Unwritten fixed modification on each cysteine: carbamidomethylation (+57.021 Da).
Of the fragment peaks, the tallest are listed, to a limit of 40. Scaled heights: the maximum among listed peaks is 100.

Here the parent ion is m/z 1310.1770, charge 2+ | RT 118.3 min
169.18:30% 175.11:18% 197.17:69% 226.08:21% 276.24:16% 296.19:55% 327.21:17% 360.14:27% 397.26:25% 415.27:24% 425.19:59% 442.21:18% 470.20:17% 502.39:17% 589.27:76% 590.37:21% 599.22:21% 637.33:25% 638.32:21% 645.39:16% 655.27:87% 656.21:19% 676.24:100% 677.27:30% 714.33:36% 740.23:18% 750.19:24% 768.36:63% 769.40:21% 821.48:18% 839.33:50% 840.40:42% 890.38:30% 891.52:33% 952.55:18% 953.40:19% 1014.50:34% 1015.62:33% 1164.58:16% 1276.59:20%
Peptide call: [Formyl]-LGVENDIALLNYLSSVTLSPTDKE
Estimated confidence: 0.30
Ion assignments: 676.24 y6, 589.27 y5, 677.27 y6 M+1, 890.38 y8, 590.37 y5 M+1, 1276.59 y12, 953.40 b9, 276.24 y2

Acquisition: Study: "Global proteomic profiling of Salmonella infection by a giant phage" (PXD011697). Conditions of this sample: organism: Salmonella enterica serovar Typhimurium; material: cells; medium: M9CA medium with glucose. Digest: trypsin. What were the spectra measured on? Orbitrap Fusion Lumos. Expect fragment mass errors of up to 0.5 m/z.